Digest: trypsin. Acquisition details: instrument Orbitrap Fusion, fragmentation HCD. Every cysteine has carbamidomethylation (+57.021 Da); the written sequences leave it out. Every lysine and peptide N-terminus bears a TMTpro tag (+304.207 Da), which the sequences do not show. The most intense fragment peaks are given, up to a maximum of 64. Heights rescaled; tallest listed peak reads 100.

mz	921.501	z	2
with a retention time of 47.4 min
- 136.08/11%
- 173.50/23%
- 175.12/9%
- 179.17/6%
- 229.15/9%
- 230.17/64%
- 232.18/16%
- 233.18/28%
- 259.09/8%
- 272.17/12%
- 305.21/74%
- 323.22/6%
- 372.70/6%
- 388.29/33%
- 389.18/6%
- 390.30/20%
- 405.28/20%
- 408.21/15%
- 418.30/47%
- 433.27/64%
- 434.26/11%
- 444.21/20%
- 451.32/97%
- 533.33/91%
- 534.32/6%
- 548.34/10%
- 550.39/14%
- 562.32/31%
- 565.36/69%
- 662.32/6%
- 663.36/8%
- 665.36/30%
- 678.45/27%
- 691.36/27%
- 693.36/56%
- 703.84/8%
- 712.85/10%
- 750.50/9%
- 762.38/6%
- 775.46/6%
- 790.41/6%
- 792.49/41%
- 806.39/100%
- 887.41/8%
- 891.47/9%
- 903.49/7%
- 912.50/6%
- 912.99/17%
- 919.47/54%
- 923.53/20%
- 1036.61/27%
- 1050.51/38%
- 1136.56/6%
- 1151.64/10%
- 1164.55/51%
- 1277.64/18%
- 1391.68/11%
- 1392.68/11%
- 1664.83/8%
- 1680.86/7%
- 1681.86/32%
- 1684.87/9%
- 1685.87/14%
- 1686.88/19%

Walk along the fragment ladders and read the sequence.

The precursor ion at m/z 921.501 carries charge 2+, so its neutral mass is 1840.987 Da.

y series read C-terminus first; origin at water plus a proton (19.018):
y1 451.32: +432.30 = K(+304.21)
y2 565.36: +114.04 = N
y3 678.45: +113.09 = L/I
y4 792.49: +114.04 = N
y5 923.53: +131.04 = M
y6 1036.61: +113.08 = L/I
y7 1151.64: +115.03 = D
Spacing between the final y ion and MH+: 690.35 = an open gap

b ladder from the N-terminus, baseline proton = 1.007:
b1 433.27: +432.26 = Q with the terminal +304.21
b2 562.32: +129.05 = E
b3 691.36: +129.04 = E
b4 806.39: +115.03 = D
b5 919.47: +113.08 = L/I
b6 1050.51: +131.04 = M
b7 1164.55: +114.04 = N
b8 1277.64: +113.09 = L/I
b9 1391.68: +114.04 = N
What remains between the final b ion and the whole peptide (MH+, less water)? 432.30 = K(+304.21)

Matched peptide: QEEDLMNINK. Calculated mass: 1840.985 Da. These steps cannot tell L from I.

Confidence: 99%
Peak labels: 259.09 -> int EE, 305.21 -> intact tag, 405.28 -> a(1), 433.27 -> b(1), 451.32 -> y(1), 534.32 -> a(2), 548.34 -> y(2)-NH3, 562.32 -> b(2), 565.36 -> y(2), 663.36 -> a(3), 678.45 -> y(3), 691.36 -> b(3), 775.46 -> y(4)-NH3, 792.49 -> y(4), 806.39 -> b(4), 891.47 -> a(5), 912.50 -> prec-H2O++, 912.99 -> prec-NH3++, 919.47 -> b(5), 923.53 -> y(5), 1036.61 -> y(6), 1050.51 -> b(6), 1136.56 -> a(7), 1151.64 -> y(7), 1164.55 -> b(7), 1277.64 -> b(8), 1391.68 -> b(9), 1392.68 -> b(9) M+1